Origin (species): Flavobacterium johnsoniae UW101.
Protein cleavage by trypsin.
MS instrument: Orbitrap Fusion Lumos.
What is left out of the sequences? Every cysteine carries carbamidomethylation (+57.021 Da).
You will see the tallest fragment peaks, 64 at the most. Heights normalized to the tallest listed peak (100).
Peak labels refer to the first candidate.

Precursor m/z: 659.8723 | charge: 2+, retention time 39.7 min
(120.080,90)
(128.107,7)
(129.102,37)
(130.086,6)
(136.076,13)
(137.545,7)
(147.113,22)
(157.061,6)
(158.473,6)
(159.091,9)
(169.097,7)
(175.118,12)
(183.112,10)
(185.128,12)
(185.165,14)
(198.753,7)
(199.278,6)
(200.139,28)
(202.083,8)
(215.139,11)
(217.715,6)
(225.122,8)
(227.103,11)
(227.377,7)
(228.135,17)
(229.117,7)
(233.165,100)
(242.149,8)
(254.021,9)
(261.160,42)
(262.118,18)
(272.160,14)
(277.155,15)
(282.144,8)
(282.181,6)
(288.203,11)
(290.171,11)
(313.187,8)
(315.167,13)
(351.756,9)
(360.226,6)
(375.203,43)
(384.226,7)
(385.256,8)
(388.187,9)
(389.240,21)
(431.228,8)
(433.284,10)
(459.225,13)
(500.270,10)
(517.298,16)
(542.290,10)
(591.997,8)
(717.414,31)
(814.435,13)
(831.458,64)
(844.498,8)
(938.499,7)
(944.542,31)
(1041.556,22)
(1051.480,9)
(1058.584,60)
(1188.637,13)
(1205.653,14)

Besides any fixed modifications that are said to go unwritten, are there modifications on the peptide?
Yes. Modification entry: methylation on E10.

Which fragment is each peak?
147.113 y1; 290.171 y2; 389.240 y3; 517.298 y4; 717.414 y6; 831.458 y7; 944.542 y8; 1058.584 y9; 1205.653 y10; 261.160 b2; 375.203 b3; 129.102 y1-H2O; 130.086 y1-NH3; 272.160 y2-H2O; 500.270 y4-NH3; 814.435 y7-NH3; 1041.556 y9-NH3; 233.165 a2; 200.139 int. NL-CO; 202.083 int. NS; 228.135 int. NL; 242.149 int. LQ; 262.118 int. FN; 315.167 int. LNS; 120.080 F immonium

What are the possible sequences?
1. LFNLNSLQVE[+14.0157]K [90%]

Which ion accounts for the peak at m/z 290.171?
m/z 290.171: y2, the last 2 residues (EK), charge 1+.